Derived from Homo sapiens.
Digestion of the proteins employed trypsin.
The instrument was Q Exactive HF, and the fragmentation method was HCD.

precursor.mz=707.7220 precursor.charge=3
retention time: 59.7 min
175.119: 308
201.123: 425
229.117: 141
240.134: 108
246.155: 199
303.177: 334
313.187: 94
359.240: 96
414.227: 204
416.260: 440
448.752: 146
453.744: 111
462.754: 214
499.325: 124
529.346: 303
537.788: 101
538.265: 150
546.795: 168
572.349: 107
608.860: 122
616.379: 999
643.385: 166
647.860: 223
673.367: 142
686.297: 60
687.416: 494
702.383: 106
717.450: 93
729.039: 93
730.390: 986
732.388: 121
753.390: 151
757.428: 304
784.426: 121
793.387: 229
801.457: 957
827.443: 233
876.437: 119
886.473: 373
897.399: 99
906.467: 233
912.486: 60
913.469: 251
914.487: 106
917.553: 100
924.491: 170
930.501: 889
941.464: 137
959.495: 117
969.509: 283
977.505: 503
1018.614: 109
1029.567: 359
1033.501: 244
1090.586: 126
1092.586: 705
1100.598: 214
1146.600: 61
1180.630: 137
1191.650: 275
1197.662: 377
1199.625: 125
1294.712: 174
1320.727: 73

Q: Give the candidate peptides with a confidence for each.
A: {"KGTVLC[+71.0371]GPPPAVENASLIGAR": "very strong"}

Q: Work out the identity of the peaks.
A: 175.119 = y1 | 201.123 = internal TV | 229.117 = internal VE | 246.155 = y2 | 303.177 = y3 | 414.227 = b8(2+) | 416.260 = y4 | 453.744 = b9-18(2+) | 462.754 = b9(2+) | 499.325 = b5 | 529.346 = y5 | 537.788 = b11-18(2+) | 546.795 = b11(2+) | 616.379 = y6 | 647.860 = y13(2+) | 673.367 = b6 | 687.416 = y7 | 730.390 = b7 | 753.390 = b15(2+) | 784.426 = y8-17 | 801.457 = y8 | 827.443 = b8 | 912.486 = y9-18 | 913.469 = y9-17 | 924.491 = b9 | 930.501 = y9 | 1029.567 = y10 | 1092.586 = b11 | 1100.598 = y11 | 1180.630 = y12-17 | 1191.650 = b12 | 1197.662 = y12 | 1294.712 = y13

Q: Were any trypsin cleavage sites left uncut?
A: 1, C-terminal to K1.

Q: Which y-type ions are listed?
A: y1, y2, y3, y4, y5, y6, y7, y8, y9, y10, y11, y12 and y13.

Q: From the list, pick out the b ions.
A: b5, b6, b7, b8, b9, b11, b12 and b15.